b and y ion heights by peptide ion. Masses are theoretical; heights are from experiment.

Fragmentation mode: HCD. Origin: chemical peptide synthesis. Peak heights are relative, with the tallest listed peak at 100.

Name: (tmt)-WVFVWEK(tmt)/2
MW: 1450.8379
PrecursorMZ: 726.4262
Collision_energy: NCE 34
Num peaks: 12
376.2757 65 y1
416.2495 100 b1
505.3183 37 y2
515.3179 80 b2
662.3864 61 b3
691.3976 90 y3
761.4548 65 b4
790.4661 39 y4
937.5345 57 y5
947.5341 14 b5
1036.6029 37 y6
1076.5767 14 b6

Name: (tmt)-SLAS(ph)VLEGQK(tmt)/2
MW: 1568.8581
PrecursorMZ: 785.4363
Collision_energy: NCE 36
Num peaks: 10
317.2022 100 b1
376.2757 79 y1
402.2448 2 y5^2
430.2863 71 b2
501.3234 49 b3
504.3343 16 y2
561.3558 89 y3
690.3984 39 y4
803.4824 35 y5
902.5508 14 y6

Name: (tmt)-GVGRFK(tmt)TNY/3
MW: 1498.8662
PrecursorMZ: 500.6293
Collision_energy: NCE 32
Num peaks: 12
182.0812 41 y1
287.1917 25 b1
296.1241 25 y2
300.1950 78 b4^2
386.2601 100 b2
443.2816 56 b3
557.8140 16 y7^2
602.8820 25 b7^2
607.3481 28 y8^2
746.4510 25 b5
754.4297 50 y4
901.4981 75 y5

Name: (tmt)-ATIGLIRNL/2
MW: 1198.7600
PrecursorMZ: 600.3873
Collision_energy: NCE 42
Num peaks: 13
132.1019 2 y1
246.1448 5 y2
301.2073 30 b1
399.7634 1 y7^2
402.2459 40 y3
477.8185 25 b7^2
515.3300 22 y4
534.8400 8 b8^2
572.3605 100 b4
628.4141 3 y5
685.4355 97 y6
798.5196 25 y7
899.5673 13 y8

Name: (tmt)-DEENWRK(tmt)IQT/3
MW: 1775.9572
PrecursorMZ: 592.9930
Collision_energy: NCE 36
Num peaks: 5
345.1971 50 b1
587.8483 100 y7^2
603.2823 100 b3
716.8909 100 y9^2
717.3253 50 b4

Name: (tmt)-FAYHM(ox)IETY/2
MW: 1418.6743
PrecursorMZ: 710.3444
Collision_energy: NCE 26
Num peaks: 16
182.0812 4 y1
283.1288 8 y2
374.7026 31 b4^2
412.1714 2 y3
448.2203 100 b5^2
504.7624 48 b6^2
525.2555 2 y4
569.2836 98 b7^2
611.3391 24 b3
619.8075 37 b8^2
672.2909 2 y5
748.3979 28 b4
809.3498 2 y6
895.4333 13 b5
1008.5175 5 b6
1137.5601 3 b7

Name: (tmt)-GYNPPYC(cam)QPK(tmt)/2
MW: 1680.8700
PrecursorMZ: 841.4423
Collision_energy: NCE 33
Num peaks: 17
287.1917 16 b1
376.2757 7 y1
450.2550 29 b2
473.3285 85 y2
511.2705 6 y6^2
559.7969 61 y7^2
564.2979 100 b3
601.3871 8 y3
661.3507 16 b4
761.4177 13 y4
921.4668 7 b6
924.4811 6 y5
1021.5338 19 y6
1081.4974 8 b7
1118.5865 48 y7
1209.5560 12 b8
1232.6295 6 y8

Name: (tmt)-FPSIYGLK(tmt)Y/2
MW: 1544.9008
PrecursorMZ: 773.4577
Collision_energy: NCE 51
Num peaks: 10
377.2386 100 b1
474.2914 15 b2
539.3391 32 y2
561.3234 43 b3
652.4232 8 y3
674.4075 13 b4
709.4446 24 y4
837.4708 4 b5
872.5079 11 y5
894.4922 5 b6

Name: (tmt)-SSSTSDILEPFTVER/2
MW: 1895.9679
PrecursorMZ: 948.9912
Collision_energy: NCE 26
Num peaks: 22
175.1190 38 y1
304.1616 4 y2
317.2022 16 b1
403.2299 3 y3
404.2343 11 b2
491.2663 9 b3
504.2776 6 y4
592.3140 11 b4
679.3460 8 b5
748.3988 98 y6
794.3729 88 b6
877.4414 16 y7
907.4570 30 b7
990.5255 16 y8
1020.5411 27 b8
1103.6095 55 y9
1149.5836 100 b9
1393.7048 4 b11
1406.7162 7 y12
1493.7482 6 y13
1580.7803 9 y14
1722.8635 9 b14

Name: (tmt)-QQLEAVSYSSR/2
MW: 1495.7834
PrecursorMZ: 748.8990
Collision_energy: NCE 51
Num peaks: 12
175.1190 63 y1
262.1510 13 y2
349.1830 10 y3
358.2288 92 b1
486.2874 100 b2
512.2463 6 y4
599.2784 4 y5
599.3714 37 b3
698.3468 2 y6
728.4140 67 b4
769.3839 5 y7
799.4511 18 b5